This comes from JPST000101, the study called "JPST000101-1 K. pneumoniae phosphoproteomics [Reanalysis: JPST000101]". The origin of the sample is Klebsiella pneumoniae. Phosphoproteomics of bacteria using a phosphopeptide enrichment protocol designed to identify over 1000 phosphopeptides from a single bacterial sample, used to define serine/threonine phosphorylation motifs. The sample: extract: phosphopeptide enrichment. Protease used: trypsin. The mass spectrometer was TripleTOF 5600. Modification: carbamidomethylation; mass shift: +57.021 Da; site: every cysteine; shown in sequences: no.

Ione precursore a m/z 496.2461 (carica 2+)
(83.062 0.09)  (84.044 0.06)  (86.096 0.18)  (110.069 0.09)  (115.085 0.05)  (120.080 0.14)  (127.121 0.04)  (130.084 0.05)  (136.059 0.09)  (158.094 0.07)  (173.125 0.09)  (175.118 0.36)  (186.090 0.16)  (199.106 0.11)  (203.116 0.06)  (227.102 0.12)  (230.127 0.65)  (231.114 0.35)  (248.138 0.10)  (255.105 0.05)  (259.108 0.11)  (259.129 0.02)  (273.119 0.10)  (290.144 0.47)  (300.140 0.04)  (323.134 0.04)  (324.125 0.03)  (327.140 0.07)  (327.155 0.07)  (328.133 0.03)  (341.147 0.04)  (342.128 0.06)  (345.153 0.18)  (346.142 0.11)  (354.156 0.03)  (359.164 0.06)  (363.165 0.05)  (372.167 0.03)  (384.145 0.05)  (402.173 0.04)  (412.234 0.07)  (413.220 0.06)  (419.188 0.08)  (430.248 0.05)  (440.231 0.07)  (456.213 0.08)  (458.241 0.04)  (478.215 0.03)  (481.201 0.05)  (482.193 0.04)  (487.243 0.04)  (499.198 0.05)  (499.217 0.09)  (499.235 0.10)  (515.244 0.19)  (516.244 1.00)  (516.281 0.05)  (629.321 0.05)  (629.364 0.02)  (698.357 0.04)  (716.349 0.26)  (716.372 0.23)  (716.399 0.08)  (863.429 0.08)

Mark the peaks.
175.118 is y1 +R; 290.144 is y2 +D; 419.188 is y3 +E; 516.244 is y4 +P; 629.321 is y5 +I; 716.349 is y6 +S; 863.429 is y7 +F; 363.165 is b3 +QFS; 158.094 is y1-NH3; 273.119 is y2-NH3; 499.217 is y4-NH3; 698.357 is y6-H2O; 259.108 is b2-NH3; 345.153 is b3-H2O; 346.142 is b3-NH3; 458.241 is b4-H2O; 248.138 is a2; 487.243 is precursor-H2O 2+; 199.106 is internal-PE-CO; 227.102 is internal-PE; 342.128 is internal-PED; 84.044 is immonium E-H2O; 86.096 is immonium L/I; 120.080 is immonium F

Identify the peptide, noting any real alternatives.
QFSIPEDR
ID confidence: 99%